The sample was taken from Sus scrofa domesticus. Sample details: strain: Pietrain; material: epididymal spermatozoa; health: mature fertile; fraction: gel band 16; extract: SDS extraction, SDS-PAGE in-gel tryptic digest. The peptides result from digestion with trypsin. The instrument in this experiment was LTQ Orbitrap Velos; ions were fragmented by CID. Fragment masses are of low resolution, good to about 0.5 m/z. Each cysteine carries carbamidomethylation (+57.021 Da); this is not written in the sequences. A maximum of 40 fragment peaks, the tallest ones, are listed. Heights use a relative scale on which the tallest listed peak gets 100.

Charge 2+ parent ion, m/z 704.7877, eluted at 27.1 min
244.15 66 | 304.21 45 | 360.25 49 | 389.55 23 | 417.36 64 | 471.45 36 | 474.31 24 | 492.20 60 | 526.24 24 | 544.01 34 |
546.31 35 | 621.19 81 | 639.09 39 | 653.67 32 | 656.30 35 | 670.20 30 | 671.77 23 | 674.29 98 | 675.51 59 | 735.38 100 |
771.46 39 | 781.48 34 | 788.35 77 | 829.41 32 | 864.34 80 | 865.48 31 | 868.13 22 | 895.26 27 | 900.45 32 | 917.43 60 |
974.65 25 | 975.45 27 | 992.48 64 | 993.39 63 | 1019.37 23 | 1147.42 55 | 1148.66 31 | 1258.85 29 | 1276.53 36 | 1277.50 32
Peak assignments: 492.20 -> y4+ | 621.19 -> y5+ | 735.38 -> y6+ | 864.34 -> y7+ | 992.48 -> y8+ | 304.21 -> b3+ | 417.36 -> b4+ | 674.29 -> b6+ | 788.35 -> b7+ | 917.43 -> b8+ | 1147.42 -> b10+ | 1276.53 -> b11+ | 474.31 -> y4-H2O+ | 975.45 -> y8-NH3+ | 656.30 -> b6-H2O+ | 865.48 -> y7+ isotope | 1277.50 -> b11+ isotope
Suggested sequence: SSEIQENETEEN
Certainty: high
Runners-up: none found
PTMs: none
Precursor mass error: -2.1 ppm
Bonds covered: 8 of 11
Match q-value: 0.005
Source protein: Sperm surface protein Sp17 (SPA17, A0A8D0M0X5)
Organism: Sus scrofa
Termini: one end was not made by the enzyme
Residues the ladder does not order: S1-E3, T9-E10